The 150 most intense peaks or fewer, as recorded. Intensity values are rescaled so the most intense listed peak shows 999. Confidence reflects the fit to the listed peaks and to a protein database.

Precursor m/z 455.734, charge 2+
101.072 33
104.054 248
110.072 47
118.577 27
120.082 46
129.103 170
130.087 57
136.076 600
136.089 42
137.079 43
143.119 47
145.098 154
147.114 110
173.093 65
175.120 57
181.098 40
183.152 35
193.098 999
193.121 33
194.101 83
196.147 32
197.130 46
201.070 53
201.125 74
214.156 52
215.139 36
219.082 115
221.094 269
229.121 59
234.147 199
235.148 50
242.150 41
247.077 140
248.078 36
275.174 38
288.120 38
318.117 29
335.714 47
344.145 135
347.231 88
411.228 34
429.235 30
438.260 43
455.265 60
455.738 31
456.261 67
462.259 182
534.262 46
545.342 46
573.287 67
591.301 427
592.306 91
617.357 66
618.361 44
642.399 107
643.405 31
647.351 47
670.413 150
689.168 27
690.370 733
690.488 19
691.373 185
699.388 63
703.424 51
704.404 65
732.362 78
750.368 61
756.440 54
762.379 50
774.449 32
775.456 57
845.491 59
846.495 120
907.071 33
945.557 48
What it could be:
- GYVEDLSK (secure)
Monoisotopic mass: 909.4444 Da; Matched intensity: 59%; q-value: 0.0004; Observed mass: 909.453 Da
What each peak is:
147.114	y1+
234.147	y2+
347.231	y3+
462.259	y4+
591.301	y5+
690.370	y6+
221.094	b2+
129.103	y1-H2O+
130.087	y1-NH3+
573.287	y5-H2O+
193.098	a2+
201.125	int. LS
229.121	int. VE
344.145	int. VED
136.076	immonium Y
137.079	immonium Y iso1
194.101	a2+ iso1
235.148	y2+ iso1
592.306	y5+ iso1
691.373	y6+ iso1
Apparently also in the isolation window: TADMVAASAEKIR, charge 3, m/z 454.91; its peaks: b2+ 173.093, y1+ 175.120, b3+ 288.120, y4+ 545.342, y7+ 774.449, y8+ 845.491

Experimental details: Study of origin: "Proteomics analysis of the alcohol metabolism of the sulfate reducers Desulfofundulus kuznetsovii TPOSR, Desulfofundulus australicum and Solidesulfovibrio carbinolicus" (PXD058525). The peptides come from proteins digested with trypsin. Instrument: Orbitrap Exploris 480, HCD.